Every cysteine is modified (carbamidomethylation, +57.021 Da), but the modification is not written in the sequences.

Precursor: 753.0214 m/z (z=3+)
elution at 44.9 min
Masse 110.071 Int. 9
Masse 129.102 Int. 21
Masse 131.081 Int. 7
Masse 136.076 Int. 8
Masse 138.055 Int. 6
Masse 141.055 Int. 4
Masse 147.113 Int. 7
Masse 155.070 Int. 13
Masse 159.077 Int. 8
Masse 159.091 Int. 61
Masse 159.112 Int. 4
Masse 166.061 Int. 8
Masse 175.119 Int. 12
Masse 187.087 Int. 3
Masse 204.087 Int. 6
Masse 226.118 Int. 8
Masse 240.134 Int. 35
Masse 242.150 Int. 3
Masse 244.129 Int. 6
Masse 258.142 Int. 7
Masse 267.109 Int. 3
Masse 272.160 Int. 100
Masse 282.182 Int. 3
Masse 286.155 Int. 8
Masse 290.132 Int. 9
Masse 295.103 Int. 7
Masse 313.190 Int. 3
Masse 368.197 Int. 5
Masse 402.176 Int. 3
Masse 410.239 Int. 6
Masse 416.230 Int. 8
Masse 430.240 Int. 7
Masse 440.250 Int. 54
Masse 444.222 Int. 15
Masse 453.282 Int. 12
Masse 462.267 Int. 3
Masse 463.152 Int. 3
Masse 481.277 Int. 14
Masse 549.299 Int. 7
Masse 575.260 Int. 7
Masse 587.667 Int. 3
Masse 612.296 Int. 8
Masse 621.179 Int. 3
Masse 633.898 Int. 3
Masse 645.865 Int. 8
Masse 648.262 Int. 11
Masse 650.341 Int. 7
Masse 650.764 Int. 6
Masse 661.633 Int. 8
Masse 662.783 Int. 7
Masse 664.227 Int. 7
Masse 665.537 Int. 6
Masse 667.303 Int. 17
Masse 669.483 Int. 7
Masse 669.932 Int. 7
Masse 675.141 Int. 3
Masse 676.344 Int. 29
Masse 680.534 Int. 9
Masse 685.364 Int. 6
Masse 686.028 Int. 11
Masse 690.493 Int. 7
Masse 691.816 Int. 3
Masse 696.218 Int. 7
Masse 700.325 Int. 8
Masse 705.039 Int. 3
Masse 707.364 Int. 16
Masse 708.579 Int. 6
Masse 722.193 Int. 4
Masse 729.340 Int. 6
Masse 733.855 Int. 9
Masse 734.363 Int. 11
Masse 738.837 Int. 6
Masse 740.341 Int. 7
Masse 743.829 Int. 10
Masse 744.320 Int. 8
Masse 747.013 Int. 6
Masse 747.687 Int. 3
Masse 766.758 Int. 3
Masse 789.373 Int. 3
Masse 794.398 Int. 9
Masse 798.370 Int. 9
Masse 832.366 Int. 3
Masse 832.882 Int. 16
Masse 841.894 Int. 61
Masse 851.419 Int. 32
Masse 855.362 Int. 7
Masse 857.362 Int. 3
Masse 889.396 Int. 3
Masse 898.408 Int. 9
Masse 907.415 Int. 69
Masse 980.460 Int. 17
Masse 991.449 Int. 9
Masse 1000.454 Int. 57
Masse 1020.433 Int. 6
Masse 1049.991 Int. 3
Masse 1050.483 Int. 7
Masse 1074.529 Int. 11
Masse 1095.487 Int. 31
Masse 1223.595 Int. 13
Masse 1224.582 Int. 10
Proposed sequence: ASVWMSEDKKDEGSGTSTSVR
Reliability: 0.99
Mods: none
Chemical formula: C92H149N27O37S
Precursor error: +4.2 ppm
Matched intensity: 55%
Species: Homo sapiens
Observed mass: 2256.042 Da
Order not fixed by the main ion series: T18-V20
Peaks accounted for: 131.081 [a2]; 159.077 [b2]; 159.091 [immonium W]; 175.119 [y1]; 240.134 [b3-H2O]; 244.129 [int(DK)]; 258.142 [b3]; 286.155 [int(VW)]; 290.132 [int(TST)]; 416.230 [a4]; 444.222 [b4]; 462.267 [y4]; 463.152 [int(MSED)]; 549.299 [y5]; 575.260 [b5]; 612.296 [y12 2+]; 650.341 [y6]; 667.303 [y18 3+]; 676.344 [y13 2+]; 700.325 [y19 3+]; 707.364 [y7]; 729.340 [y20 3+]; 733.855 [y14 2+]; 734.363 [y14 2+ iso1]; 747.013 [precursor-H2O 3+]; 789.373 [y15-H2O 2+]; 794.398 [y8]; 798.370 [y15 2+]; 832.882 [y16-H2O 2+]; 841.894 [y16 2+]; 851.419 [y9]; 889.396 [b17-H2O 2+]; 898.408 [b17 2+]; 907.415 [y17 2+]; 980.460 [y10]; 991.449 [y18-H2O 2+]; 1000.454 [y18 2+]; 1049.991 [y19 2+]; 1095.487 [y11]; 1223.595 [y12]

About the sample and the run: The sample is from Homo sapiens. Conditions of this sample: material: ejaculated spermatozoa. The peptides come from proteins digested with trypsin. Precursor fragmentation: HCD.